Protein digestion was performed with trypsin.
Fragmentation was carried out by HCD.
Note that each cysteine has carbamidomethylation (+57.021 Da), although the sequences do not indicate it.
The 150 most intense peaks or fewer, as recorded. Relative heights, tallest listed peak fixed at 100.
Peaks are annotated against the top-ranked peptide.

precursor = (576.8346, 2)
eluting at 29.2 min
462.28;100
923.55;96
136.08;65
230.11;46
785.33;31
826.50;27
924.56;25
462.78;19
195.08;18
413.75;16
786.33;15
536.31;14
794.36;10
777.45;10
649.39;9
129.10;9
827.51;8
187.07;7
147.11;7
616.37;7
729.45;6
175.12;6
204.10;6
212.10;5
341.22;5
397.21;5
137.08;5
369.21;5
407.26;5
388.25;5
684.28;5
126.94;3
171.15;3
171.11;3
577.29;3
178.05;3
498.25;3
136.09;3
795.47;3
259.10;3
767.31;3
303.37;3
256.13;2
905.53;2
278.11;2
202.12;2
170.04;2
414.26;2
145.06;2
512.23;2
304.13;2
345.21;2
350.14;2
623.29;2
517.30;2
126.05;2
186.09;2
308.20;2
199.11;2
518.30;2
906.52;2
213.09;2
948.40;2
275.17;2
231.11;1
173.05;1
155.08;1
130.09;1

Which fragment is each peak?
y1 at 147.11; y2 at 275.17; y3 at 388.25; y5 at 616.37; y6 at 729.45; y7 at 826.50; y7++ at 413.75; y8 at 923.55; y8++ at 462.28; b2 at 230.11; y1-H2O at 129.10; y1-NH3 at 130.09; y8-NH3 at 906.52; b2-H2O at 212.10; b2-NH3 at 213.09; a2 at 202.12; PPL internal at 308.20; PPLV internal at 407.26; PPLVE internal at 536.31; PPLVEL internal at 649.39; b2 isotope at 231.11; y7++ isotope at 414.26; y8++ isotope at 462.78; y7 isotope at 827.51; y8 isotope at 924.56

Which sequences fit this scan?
{"TQPPLVELQK": "high"}

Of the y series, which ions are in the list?
y1, y2, y3, y5, y6, y7 and y8.

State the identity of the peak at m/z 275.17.
The ion y2 accounts for m/z 275.17: the last 2 residues (QK), charge 1+.